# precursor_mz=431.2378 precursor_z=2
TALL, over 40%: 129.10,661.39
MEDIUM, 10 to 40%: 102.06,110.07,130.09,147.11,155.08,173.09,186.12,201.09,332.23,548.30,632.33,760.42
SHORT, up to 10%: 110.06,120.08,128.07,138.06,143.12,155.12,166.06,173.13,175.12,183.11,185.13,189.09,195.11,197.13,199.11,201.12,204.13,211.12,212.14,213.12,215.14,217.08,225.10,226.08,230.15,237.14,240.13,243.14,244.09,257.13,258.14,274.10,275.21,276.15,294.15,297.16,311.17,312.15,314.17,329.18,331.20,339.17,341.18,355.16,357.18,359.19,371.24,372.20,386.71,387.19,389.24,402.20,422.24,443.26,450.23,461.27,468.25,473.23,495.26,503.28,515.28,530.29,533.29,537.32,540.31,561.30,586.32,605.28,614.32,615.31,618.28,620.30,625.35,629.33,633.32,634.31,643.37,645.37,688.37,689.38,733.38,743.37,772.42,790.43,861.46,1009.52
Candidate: TKENLEK 99%
Error: +0.8 ppm; Bond coverage: 6 of 6; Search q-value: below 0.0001; Source protein: Caveolae-associated protein 1 (Cavin1, O54724); Organism: Mus musculus; Order not fixed by the main ion series: none
Matched peaks: 102.06 imm. E, 129.10 y1-H2O, 130.09 y1-NH3, 147.11 y1, 212.14 b2-H2O, 213.12 b2-NH3, 230.15 b2, 243.14 y4-H2O^2+, 258.14 y2-H2O, 276.15 y2, 331.20 a3, 339.17 int(ENL-H2O), 341.18 b3-H2O, 357.18 int(ENL), 359.19 b3, 372.20 y6-NH3^2+, 389.24 y3, 422.24 precursor-H2O^2+, 473.23 b4, 503.28 y4, 586.32 b5, 614.32 y5-H2O, 615.31 y5-NH3, 632.33 y5, 760.42 y6

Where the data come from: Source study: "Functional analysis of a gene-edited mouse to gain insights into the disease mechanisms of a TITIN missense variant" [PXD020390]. Sampled organism(s): Mus musculus. Sample conditions: material: heart. The protein sample was treated with trypsin for digestion. Instrument for these spectra: Q Exactive.